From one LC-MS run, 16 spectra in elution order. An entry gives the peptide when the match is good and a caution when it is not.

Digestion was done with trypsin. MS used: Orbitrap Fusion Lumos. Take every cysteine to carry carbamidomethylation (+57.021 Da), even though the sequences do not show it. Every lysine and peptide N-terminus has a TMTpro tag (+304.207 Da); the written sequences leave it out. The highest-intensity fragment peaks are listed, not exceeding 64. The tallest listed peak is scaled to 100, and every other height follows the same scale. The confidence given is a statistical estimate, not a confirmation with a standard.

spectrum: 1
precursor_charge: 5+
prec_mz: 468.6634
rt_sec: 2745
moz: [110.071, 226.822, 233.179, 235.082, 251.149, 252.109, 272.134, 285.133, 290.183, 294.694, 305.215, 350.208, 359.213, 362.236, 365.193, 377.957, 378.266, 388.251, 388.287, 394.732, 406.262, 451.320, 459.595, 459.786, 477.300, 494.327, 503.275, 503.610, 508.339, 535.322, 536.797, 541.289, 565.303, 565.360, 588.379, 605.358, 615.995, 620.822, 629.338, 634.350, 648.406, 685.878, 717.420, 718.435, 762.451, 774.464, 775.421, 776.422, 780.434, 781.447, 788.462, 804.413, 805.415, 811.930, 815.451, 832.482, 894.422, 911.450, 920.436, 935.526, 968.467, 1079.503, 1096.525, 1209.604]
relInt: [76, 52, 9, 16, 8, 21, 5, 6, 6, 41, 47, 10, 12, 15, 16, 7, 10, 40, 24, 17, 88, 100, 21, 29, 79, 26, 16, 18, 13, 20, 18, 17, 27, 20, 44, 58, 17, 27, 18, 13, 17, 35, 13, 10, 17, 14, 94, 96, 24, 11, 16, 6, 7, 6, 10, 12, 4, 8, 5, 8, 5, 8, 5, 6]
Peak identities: y1 +K at 451.320; y2 +H at 588.379; y2 2+ at 294.694; y3 +E at 717.420; y3 2+ at 359.213; y4 +A at 788.462; y4 2+ at 394.732; y5 +F at 935.526; y6 2+ +H at 536.797; y7 2+ +G at 565.303; y8 2+ +Q at 629.338; y9 2+ +L at 685.878; y10 3+ +H at 503.275; y11 3+ +N at 541.289; b1 +T at 406.262; b2 +A at 477.300; b3 +Q at 605.358; b4 +I at 718.435; b5 +N at 832.482; b9 2+ at 634.350; b11 2+ +HF at 776.422; y3-H2O 2+ at 350.208; y8-NH3 2+ at 620.822; b5-NH3 at 815.451; a1 at 378.266; p 3+ at 780.434; int. HL at 251.149; int. NH at 252.109; int. HF at 285.133; int. INH at 365.193; immonium H at 110.071; intact tag at 305.215; y10 3+ isotope at 503.610
First choice: TAQINHLQGHFAEHK
Confidence in the match: 99%
Runners-up: none close
Precursor mass error: +0.6 ppm
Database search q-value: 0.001

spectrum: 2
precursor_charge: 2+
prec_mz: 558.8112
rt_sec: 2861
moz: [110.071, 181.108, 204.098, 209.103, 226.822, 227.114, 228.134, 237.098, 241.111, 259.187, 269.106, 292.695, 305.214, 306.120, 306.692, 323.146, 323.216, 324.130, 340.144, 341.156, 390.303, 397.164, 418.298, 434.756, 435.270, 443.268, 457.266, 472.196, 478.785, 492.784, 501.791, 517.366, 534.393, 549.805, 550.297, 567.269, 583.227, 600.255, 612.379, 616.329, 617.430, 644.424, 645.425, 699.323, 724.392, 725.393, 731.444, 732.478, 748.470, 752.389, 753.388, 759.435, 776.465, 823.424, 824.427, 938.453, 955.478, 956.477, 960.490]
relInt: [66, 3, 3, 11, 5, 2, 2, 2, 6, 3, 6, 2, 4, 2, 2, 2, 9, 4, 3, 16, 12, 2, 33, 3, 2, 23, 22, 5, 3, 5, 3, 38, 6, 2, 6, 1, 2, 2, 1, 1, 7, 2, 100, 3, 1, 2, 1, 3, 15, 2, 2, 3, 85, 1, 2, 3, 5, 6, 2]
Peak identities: y2 +AN at 204.098; y3 +H at 341.156; y4 +M at 472.196; y5 +Q at 600.255; y6 +V at 699.323; b1 +I at 418.298; b2 +V at 517.366; b3 +Q at 645.425; b4 +M at 776.465; b5 2+ +H at 457.266; b6 2+ +A at 492.784; y3-H2O at 323.146; y3-NH3 at 324.130; y5-NH3 at 583.227; b4-NH3 at 759.435; a1 at 390.303; a3 at 617.430; a4 at 748.470; p-H2O 2+ at 549.805; p-NH3 2+ at 550.297; int. HA-CO at 181.108; int. HA at 209.103; int. VQ at 228.134; int. MH-CO at 241.111; int. MH at 269.106; int. MHA at 340.144; int. QMH at 397.164; immonium H at 110.071; intact tag at 305.214
First choice: IVQMHAN
Confidence in the match: 99%
Runners-up: none close
Precursor mass error: -0.3 ppm
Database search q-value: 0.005

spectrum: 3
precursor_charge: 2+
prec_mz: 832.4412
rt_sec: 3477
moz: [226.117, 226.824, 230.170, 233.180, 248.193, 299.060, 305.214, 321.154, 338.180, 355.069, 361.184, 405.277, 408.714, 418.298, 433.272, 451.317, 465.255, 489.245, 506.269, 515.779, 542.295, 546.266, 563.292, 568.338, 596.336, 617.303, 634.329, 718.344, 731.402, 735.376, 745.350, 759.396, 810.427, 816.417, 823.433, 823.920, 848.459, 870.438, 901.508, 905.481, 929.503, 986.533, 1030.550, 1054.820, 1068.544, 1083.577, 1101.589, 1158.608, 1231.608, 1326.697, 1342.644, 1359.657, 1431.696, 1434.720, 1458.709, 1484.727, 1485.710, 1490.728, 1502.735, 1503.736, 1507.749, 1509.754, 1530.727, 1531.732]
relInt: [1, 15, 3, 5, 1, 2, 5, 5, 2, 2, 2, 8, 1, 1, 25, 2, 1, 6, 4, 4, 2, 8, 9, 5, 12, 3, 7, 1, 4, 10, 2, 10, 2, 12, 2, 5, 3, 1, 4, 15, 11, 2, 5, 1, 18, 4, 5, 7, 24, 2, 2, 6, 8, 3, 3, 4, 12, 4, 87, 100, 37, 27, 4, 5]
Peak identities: y2 +YR at 338.180; y4 +PA at 506.269; y5 +G at 563.292; y6 +A at 634.329; y7 +T at 735.376; y8 +I at 848.459; y9 +G at 905.481; y10 +Y at 1068.544; y11 +Y at 1231.608; b1 +Q at 433.272; b2 +Y at 596.336; b3 +Y at 759.396; b4 +G at 816.417; b5 +I at 929.503; b6 +T at 1030.550; b7 +A at 1101.589; b8 +G at 1158.608; b10 +PA at 1326.697; y2-NH3 at 321.154; y4-NH3 at 489.245; y5-NH3 at 546.266; y6-NH3 at 617.303; y7-NH3 at 718.344; b7-H2O at 1083.577; a1 at 405.277; a2 at 568.338; a3 at 731.402; a5 at 901.508; p-H2O 2+ at 823.433; p-NH3 2+ at 823.920; int. AGP at 226.117; intact tag at 305.214
First choice: QYYGITAGPAYR
Confidence in the match: 85%
Runners-up: QYYGLTAGPAYR - 10%
Precursor mass error: -0.7 ppm

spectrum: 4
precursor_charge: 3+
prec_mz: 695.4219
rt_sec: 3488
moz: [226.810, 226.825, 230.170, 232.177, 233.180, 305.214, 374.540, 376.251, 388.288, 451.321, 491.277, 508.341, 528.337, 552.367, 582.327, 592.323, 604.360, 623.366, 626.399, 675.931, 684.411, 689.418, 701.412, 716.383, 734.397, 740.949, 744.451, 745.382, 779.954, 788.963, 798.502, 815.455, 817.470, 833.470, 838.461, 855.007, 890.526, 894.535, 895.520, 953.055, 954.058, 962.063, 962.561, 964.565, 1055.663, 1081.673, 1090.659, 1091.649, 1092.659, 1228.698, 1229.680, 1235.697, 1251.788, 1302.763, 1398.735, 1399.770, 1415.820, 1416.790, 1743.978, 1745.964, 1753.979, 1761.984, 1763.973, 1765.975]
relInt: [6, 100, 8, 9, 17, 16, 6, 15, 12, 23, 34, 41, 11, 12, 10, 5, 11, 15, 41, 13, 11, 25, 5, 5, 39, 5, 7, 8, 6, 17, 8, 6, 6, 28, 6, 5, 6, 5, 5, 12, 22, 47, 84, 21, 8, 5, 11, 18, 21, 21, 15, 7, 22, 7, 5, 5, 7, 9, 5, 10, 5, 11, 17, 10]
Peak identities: -
First choice: unidentified

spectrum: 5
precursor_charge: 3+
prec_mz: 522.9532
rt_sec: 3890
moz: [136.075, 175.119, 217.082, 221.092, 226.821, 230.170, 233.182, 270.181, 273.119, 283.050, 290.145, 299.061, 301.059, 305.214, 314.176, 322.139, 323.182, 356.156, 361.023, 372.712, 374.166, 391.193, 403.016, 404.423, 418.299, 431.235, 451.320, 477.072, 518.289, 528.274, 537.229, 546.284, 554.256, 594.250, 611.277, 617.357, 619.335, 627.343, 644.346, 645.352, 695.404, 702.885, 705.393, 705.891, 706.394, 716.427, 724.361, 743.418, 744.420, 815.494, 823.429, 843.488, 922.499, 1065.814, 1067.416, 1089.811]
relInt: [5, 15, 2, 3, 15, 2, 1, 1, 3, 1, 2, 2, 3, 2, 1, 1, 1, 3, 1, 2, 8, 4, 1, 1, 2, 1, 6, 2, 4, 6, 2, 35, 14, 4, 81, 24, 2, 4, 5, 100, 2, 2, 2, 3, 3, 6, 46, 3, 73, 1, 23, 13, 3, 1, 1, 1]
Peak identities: y1 +R at 175.119; y2 +D at 290.145; y3 +T at 391.193; y4 +Y at 554.256; y5 +G at 611.277; y6 +L at 724.361; y7 +V at 823.429; y8 +V at 922.499; b3 +D(-h2o)GS at 546.284; b4 +V at 645.352; b5 +V at 744.420; b6 +V at 843.488; y2-NH3 at 273.119; y3-NH3 at 374.166; y4-NH3 at 537.229; y5-NH3 at 594.250; b3-H2O at 528.274; b4-H2O at 627.343; a3 at 518.289; a4 at 617.357; a5 at 716.427; a6 at 815.494; int. TD at 217.082; int. GY at 221.092; int. VLG at 270.181; int. GYT at 322.139; immonium Y at 136.075; intact tag at 305.214
First choice: D(-h2o)GSVVVLGYTDR
Confidence in the match: 50%
Runners-up: DGS(-h2o)VVVLGYTDR - 35%

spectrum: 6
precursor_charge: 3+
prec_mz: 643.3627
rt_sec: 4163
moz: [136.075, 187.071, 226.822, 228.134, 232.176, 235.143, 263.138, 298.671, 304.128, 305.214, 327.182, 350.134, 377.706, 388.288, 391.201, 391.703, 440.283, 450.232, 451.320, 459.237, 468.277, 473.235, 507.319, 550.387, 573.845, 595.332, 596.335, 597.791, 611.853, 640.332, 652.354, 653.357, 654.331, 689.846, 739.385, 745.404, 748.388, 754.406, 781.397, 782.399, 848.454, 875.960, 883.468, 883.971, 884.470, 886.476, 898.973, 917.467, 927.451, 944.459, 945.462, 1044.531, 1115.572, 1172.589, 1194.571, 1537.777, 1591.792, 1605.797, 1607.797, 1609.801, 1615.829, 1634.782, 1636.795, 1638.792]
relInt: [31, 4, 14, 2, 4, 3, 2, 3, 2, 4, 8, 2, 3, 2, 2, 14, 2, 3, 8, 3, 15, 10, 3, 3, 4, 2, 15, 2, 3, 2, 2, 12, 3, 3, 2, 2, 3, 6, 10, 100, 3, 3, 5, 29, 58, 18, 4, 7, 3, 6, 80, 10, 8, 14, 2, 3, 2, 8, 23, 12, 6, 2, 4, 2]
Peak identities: -
First choice: none found

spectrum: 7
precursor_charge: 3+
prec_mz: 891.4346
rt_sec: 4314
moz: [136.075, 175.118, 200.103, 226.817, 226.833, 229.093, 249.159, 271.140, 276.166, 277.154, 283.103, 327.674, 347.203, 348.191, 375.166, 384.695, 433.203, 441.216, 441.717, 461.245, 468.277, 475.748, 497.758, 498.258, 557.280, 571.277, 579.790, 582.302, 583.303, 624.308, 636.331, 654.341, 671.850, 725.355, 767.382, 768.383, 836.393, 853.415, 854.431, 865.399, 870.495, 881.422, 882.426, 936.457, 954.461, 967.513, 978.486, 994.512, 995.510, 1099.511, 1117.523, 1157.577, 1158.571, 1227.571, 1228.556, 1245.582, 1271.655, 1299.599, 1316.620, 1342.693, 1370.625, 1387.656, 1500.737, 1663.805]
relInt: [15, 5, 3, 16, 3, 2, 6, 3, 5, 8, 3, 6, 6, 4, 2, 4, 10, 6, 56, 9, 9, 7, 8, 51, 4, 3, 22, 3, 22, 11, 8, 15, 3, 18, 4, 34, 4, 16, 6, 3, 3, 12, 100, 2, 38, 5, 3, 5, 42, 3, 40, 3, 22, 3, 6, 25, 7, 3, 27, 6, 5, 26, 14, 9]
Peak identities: b1 +Y at 468.277; b2 +D at 583.303; b3 +A at 654.341; b4 +N at 768.383; b5 +N at 882.426; b6 +I at 995.510; b7 +Y at 1158.571; b8 +L at 1271.655; b9 +A at 1342.693; b3-H2O at 636.331; b5-NH3 at 865.399; b6-NH3 at 978.486; a5 at 854.431; a6 at 967.513; int. YLA at 348.191; immonium Y at 136.075
First choice: YDANNIYLATMYSETRNMTP
Confidence in the match: 90%
Runners-up: none close
Precursor mass error: +8.9 ppm
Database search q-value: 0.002

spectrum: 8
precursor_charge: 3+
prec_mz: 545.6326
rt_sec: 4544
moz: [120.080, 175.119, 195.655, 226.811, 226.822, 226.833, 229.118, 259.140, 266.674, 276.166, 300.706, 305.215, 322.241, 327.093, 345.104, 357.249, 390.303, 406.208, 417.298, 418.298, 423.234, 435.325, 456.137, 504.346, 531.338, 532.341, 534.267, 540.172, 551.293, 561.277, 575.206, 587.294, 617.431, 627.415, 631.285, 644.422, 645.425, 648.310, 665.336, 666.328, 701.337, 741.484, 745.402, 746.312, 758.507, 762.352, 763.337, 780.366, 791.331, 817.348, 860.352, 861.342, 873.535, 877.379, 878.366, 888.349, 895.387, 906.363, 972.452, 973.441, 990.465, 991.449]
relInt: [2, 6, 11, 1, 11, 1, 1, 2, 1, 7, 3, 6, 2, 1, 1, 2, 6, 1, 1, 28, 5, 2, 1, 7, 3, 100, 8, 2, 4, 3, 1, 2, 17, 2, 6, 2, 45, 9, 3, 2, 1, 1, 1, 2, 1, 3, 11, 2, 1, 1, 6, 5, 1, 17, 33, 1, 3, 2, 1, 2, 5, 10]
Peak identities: y1 +R at 175.119; y2 +T at 276.166; y3 +F at 423.234; y4 +Q at 551.293; y5 +N at 665.336; y6 +D at 780.366; y7 +D(-h2o) at 877.379; y8 +L at 990.465; b1 +I at 418.298; b2 +N at 532.341; b3 +L at 645.425; b4 +L at 758.507; y2-NH3 at 259.140; y3-NH3 at 406.208; y4-NH3 at 534.267; y5-NH3 at 648.310; y6-H2O at 762.352; y6-NH3 at 763.337; y7-NH3 at 860.352; y8-H2O at 972.452; y8-NH3 at 973.441; b3-H2O at 627.415; b4-NH3 at 741.484; a1 at 390.303; a2 at 504.346; a3 at 617.431; int. D(-h2o)DN at 327.093; immonium F at 120.080; intact tag at 305.215
First choice: INLLD(-h2o)DNQFTR
Confidence in the match: 70%
Runners-up: INLLDD(-h2o)NQFTR - 20%

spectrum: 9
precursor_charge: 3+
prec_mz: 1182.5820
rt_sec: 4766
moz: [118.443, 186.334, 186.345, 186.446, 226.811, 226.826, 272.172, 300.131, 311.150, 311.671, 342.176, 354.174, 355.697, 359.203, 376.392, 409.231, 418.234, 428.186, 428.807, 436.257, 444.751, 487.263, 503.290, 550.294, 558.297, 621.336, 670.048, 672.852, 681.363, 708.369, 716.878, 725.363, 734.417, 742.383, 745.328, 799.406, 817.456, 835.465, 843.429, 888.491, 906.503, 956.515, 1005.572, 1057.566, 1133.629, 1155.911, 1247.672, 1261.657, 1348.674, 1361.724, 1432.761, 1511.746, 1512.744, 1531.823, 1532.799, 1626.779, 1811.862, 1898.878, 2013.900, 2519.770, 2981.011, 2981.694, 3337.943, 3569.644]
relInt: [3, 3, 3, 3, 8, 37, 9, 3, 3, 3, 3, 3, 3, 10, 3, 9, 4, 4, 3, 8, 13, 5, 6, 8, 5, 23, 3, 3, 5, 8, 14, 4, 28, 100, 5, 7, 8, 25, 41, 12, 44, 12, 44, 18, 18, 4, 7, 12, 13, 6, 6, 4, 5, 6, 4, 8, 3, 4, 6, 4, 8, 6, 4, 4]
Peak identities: y2 +PR at 272.172; y3 +S at 359.203; y4 +Q at 487.263; y5 +A at 558.297; y7 +PS at 742.383; y8 +T at 843.429; y9 +L at 956.515; y10 +T at 1057.566; y12 +GF at 1261.657; y13 +S at 1348.674; y14 +Y at 1511.746; y15 +D at 1626.779; y17 +GQ at 1811.862; y18 +S at 1898.878; y19 +D at 2013.900; b1 +M at 436.257; b2 +N at 550.294; b3 +A at 621.336; b4 +L at 734.417; b5 +T at 835.465; b6 +A at 906.503; b7 +V at 1005.572; b8 +Q at 1133.629; b9 +N at 1247.672; b10 +N at 1361.724; b11 +A at 1432.761; b12 +V at 1531.823; y3-NH3 at 342.176; y7-NH3 at 725.363; b5-H2O at 817.456; b6-H2O at 888.491; int. NNA at 300.131; int. QNNA at 428.186; y14 isotope at 1512.744
First choice: MNALTAVQNNAVDSGQDYSGFTLTPSAQSPR as its M+1 isotope
Confidence in the match: 99%
Runners-up: none close
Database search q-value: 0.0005

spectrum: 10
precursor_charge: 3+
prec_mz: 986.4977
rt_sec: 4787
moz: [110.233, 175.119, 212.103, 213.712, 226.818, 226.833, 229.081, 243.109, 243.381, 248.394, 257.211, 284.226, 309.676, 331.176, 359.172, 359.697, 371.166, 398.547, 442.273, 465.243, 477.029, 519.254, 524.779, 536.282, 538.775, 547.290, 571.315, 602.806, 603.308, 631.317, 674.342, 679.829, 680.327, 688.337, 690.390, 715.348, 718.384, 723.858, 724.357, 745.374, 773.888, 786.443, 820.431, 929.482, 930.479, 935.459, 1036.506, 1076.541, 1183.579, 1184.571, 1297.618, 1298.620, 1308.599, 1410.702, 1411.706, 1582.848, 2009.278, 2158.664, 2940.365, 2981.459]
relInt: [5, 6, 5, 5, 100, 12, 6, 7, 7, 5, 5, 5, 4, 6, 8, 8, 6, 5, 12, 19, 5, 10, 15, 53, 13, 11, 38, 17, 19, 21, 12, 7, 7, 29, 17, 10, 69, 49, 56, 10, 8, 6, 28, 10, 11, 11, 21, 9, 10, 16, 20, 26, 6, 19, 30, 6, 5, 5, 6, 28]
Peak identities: y1 +R at 175.119; y4 +PYT at 536.282; y7 +ANV at 820.431; y8 +D at 935.459; y9 +T at 1036.506; y10 +F at 1183.579; y11 +N at 1297.618; y12 +I at 1410.702; b1 +H at 442.273; b2 +E at 571.315; b3 +F at 718.384; b3 2+ at 359.697; b5 +PN at 929.482; b5 2+ at 465.243; b6 +F at 1076.541; b6 2+ at 538.775; b7 2+ +Q at 602.806; b8 2+ +G at 631.317; b9 2+ +N at 688.337; b10 2+ +A at 723.858; y4-NH3 at 519.254; y21-NH3 2+ at 1184.571; b9-NH3 2+ at 679.829; b10-NH3 2+ at 715.348; a3 at 690.390; int. PN at 212.103; int. GNA at 243.109; int. FPN at 359.172; int. QGNA at 371.166; b7 2+ isotope at 603.308; b9-NH3 2+ isotope at 680.327; b10 2+ isotope at 724.357; b5 isotope at 930.479; y11 isotope at 1298.620; y12 isotope at 1411.706
First choice: HEFPNFQGNAVINFTDANVPYTR as its M+2 isotope
Confidence in the match: 99%
Runners-up: none close
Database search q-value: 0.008

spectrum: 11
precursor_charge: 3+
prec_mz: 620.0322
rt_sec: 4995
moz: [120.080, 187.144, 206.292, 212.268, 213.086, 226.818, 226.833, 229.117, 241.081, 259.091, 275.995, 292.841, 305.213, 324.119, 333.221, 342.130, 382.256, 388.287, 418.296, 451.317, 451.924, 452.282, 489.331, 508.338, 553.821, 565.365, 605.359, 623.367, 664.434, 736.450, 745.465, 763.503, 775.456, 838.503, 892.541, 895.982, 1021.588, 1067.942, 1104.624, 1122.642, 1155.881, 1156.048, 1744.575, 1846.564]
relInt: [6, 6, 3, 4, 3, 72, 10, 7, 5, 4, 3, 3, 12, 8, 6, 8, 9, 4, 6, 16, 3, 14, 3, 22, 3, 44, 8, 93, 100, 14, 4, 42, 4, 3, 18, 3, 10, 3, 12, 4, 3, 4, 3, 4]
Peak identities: y1 +K at 451.317; y2 +G at 508.338; y3 +N(deam) at 623.367; y4 +I at 736.450; b1 +F at 452.282; b2 +L at 565.365; b3 +V at 664.434; b4 +V at 763.503; b5 +E at 892.541; b6 +E at 1021.588; b7 +T at 1122.642; y3-H2O at 605.359; b7-H2O at 1104.624; int. VE at 229.117; int. EE-H2O at 241.081; int. EE at 259.091; immonium F at 120.080; intact tag at 305.213
First choice: FLVVEETIN(deam)GK
Confidence in the match: 90%
Runners-up: none close
Precursor mass error: +0.2 ppm

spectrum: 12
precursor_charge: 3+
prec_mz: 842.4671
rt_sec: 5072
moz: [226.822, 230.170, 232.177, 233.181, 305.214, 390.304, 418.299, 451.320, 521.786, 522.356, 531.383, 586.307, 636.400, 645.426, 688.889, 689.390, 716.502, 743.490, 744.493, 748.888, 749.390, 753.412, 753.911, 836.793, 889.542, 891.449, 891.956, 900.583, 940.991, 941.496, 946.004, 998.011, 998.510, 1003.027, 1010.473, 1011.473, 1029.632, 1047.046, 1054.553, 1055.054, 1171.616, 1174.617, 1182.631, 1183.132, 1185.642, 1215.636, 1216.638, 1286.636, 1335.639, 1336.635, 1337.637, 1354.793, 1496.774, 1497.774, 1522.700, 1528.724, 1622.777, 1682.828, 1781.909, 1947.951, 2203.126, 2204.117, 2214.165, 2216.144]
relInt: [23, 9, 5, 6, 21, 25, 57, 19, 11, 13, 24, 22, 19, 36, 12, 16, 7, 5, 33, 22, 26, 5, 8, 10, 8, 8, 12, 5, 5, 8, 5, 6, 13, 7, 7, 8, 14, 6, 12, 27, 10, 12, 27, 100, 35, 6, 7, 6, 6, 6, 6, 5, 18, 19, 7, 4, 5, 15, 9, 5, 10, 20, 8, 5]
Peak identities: y1 +K at 451.320; y2 +A at 522.356; y3 +N at 636.400; y6 +GPV at 889.542; y8 +E(na)M at 1171.616; y8 2+ at 586.307; y9 +D at 1286.636; y11 +PI at 1496.774; y11 2+ at 748.888; y13 +GE at 1682.828; y14 +V at 1781.909; y14 2+ at 891.449; y15 2+ +V at 940.991; y16 2+ +N at 998.011; y17 2+ +I at 1054.553; b1 +I at 418.299; b2 +I at 531.383; b3 +N at 645.426; b4 +V at 744.493; b6 +VG at 900.583; b7 +E at 1029.632; b10 +PID at 1354.793; a1 at 390.304; a4 at 716.502; p-NH3 3+ at 836.793; intact tag at 305.214; y11 2+ isotope at 749.390; y14 2+ isotope at 891.956; y15 2+ isotope at 941.496; y16 2+ isotope at 998.510; y17 2+ isotope at 1055.054; y11 isotope at 1497.774
First choice: IINVVGEPIDEMGPVNAK plus a sodium ion in place of a proton (+21.982 Da), site not determined
Confidence in the match: 90%
Runners-up: none close
Organism: Bdellovibrio bacteriovorus

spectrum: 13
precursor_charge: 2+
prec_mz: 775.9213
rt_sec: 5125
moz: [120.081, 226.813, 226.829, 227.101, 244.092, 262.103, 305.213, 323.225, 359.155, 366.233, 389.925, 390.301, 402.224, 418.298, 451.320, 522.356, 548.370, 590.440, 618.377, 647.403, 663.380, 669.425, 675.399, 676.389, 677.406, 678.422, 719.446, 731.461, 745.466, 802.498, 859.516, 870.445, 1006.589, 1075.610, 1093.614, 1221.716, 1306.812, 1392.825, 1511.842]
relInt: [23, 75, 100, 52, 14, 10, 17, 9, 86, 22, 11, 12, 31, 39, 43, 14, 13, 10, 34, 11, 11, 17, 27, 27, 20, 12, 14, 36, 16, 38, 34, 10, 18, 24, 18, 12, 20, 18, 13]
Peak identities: y2 +EN at 262.103; y3 +P at 359.155; b1 +I at 418.298; b3 +AE at 618.377; b4 +L at 731.461; b5 +A at 802.498; b6 +G at 859.516; b7 +F at 1006.589; b8 +S at 1093.614; y2-H2O at 244.092; b8-H2O at 1075.610; a1 at 390.301; immonium F at 120.081; intact tag at 305.213
First choice: IAELAGFSVPEN
Confidence in the match: 99%
Runners-up: none close
Precursor mass error: -2.1 ppm
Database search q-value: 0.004

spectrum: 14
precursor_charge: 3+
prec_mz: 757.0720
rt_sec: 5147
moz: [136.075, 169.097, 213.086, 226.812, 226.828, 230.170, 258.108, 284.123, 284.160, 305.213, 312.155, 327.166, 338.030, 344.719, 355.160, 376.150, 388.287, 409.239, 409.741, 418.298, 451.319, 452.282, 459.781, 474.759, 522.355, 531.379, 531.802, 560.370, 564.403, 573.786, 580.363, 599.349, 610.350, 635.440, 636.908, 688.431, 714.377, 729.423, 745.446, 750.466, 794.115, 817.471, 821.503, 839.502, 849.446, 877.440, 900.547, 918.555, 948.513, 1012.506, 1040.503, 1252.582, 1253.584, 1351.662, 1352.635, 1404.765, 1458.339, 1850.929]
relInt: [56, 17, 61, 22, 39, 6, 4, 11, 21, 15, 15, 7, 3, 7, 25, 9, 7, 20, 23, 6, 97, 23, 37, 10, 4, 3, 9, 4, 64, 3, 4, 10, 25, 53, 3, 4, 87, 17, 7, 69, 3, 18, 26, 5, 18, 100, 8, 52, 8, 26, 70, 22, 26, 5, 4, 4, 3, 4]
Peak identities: y1 +K at 451.319; y2 +I at 564.403; y3 +A at 635.440; y4 +N(deam) at 750.466; y5 +A at 821.503; y6 +P at 918.555; y6 2+ at 459.781; b1 +F at 452.282; b2 +F at 599.349; b3 +D at 714.377; b4 +Y at 877.440; b5 +Y at 1040.503; b7 +PD at 1252.582; b8 +V at 1351.662; a4 at 849.446; a5 at 1012.506; int. PA at 169.097; int. PD at 213.086; int. AN(deam)A at 258.108; int. PAN(deam) at 284.123; int. PDV at 312.155; int. PAN(deam)A at 355.160; int. YPD at 376.150; immonium Y at 136.075; intact tag at 305.213; b7 isotope at 1253.584
First choice: FFDYYPDVPAN(deam)AIK
Confidence in the match: 99%
Runners-up: none close
Precursor mass error: -1.0 ppm
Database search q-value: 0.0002
Organism: Bdellovibrio bacteriovorus

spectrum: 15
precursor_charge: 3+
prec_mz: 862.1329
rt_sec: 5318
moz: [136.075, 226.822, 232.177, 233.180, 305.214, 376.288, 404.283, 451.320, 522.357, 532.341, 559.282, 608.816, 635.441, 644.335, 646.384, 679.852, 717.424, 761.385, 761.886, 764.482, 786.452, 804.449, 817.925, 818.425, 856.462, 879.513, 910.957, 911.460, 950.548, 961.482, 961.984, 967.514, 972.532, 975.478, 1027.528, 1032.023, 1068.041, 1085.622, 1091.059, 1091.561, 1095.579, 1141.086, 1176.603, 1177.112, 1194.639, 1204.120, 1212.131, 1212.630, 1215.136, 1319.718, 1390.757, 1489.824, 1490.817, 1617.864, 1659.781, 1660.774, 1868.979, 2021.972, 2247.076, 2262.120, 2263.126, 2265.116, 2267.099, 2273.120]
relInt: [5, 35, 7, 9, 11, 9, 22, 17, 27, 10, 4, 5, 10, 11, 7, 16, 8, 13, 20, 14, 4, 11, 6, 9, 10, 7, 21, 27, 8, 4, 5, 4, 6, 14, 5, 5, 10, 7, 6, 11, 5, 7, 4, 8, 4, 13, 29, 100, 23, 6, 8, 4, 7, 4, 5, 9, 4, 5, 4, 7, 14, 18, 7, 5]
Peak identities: y1 +K at 451.320; y2 +A at 522.357; y3 +I at 635.441; y4 +E at 764.482; y6 +AD(na) at 972.532; y7 +L at 1085.622; y9 +AY at 1319.718; y10 +A at 1390.757; y11 +V at 1489.824; y12 +Q at 1617.864; y17 2+ at 1091.059; b1 +V at 404.283; b2 +Q at 532.341; b3 +N at 646.384; b4 +A at 717.424; b5 +S at 804.449; b6 +Y at 967.514; b7 +Q at 1095.579; b8 +V at 1194.639; y15-NH3 2+ at 961.482; b5-H2O at 786.452; a1 at 376.288; p-NH3 3+ at 856.462; immonium Y at 136.075; intact tag at 305.214; y15-NH3 2+ isotope at 961.984; y17 2+ isotope at 1091.561; y11 isotope at 1490.817
First choice: VQNASYQVAAYLADEIAK + a sodium ion in place of a proton (+21.982 Da) (site open)
Confidence in the match: 90%
Runners-up: none close

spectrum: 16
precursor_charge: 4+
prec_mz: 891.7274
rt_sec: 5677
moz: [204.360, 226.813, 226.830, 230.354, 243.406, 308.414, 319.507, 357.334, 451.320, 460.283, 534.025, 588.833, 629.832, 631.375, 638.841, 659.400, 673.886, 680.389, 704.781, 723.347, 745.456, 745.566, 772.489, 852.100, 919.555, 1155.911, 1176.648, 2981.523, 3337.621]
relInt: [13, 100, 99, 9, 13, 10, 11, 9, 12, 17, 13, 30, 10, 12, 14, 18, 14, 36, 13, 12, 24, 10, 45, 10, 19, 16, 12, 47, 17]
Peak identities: y1 +K at 451.320; y3 +ND at 680.389; y9 2+ at 638.841; b4 at 659.400; b5 +I at 772.489; b6 +F at 919.555; b8 +QE at 1176.648; y9-H2O 2+ at 629.832
First choice: VAPSIFQELGAEVIQLGDDPNGTNINDK as its M+1 isotope
Confidence in the match: 90%
Runners-up: none close
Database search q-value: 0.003
Organism: Bdellovibrio bacteriovorus